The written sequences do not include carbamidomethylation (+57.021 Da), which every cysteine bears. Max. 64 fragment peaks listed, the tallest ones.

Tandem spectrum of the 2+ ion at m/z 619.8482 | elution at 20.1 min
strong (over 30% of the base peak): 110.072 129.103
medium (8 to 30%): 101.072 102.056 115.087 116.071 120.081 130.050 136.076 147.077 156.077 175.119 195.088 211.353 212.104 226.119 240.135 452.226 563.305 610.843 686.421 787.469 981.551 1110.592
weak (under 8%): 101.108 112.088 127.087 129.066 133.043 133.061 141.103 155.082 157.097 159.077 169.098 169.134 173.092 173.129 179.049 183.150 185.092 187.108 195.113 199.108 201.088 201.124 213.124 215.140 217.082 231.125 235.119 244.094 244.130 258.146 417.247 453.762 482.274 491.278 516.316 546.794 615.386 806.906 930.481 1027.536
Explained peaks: y3 (417.25) | y4 (516.32) | y5 (615.39) | y6 (686.42) | y7 (787.47) | y9 (981.55) | y9++ (491.28) | y10 (1110.59) | b2 (258.15) | b4 (452.23) | y8-H2O++ (453.76) | y9-H2O++ (482.27) | y10-H2O++ (546.79) | b2-H2O (240.14) | a1 (101.11) | p-H2O++ (610.84) | imm(E) (102.06) | imm(H) (110.07) | imm(R-NH3) (112.09)
Match: KEGHTAVVREL, probability 99%
PTMs: none | Theoretical neutral mass: 1237.6779 Da | Precursor error: +3.2 ppm | Matched intensity: 35% | Bonds covered: 7 of 10 | Measured neutral mass: 1237.682 Da | Peptide ends: one end was not made by the enzyme | Order not shown by the fragments: G3-H4, R9-L11

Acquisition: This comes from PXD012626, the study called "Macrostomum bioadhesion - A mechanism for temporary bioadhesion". Source species: Macrostomum lignano. Experimental condition: strain: DV1; material: tail tissue; extract: deglycosylated. Peptides were produced with Lys-N as the protease. MS/MS on Q Exactive, fragmentation by HCD.